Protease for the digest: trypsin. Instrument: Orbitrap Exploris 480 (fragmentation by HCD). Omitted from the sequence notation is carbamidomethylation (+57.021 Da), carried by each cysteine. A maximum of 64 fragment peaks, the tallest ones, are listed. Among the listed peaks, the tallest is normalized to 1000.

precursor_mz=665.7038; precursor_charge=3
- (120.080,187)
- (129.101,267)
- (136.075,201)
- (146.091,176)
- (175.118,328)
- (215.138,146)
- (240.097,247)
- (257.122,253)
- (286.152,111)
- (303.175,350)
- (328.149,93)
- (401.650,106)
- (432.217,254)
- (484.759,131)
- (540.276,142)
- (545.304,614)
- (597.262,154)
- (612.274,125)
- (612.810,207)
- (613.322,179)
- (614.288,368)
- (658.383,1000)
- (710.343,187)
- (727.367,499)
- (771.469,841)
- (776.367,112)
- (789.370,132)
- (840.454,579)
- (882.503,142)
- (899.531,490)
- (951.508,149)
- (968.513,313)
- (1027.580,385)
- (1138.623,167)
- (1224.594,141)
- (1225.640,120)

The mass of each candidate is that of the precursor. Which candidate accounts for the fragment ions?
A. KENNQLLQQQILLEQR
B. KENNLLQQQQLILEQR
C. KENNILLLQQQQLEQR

A fits best. A count of matched b and y ions gives 14 for A, 12 for B and 4 for C.

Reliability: high, 99%
Peak annotations:
658.383  y5
771.469  y6
545.304  y4
840.454  b7
727.367  b6
899.531  y7
1027.580  y8
614.288  b5
303.175  y2
175.118  y1
968.513  b8
432.217  y3
257.122  internal-QQ
612.810  b10²⁺
710.343  b6-NH3
1138.623  y9-NH3
597.262  b5-NH3
882.503  y7-NH3
540.276  b9-NH3²⁺
484.759  b8²⁺
286.152  y2-NH3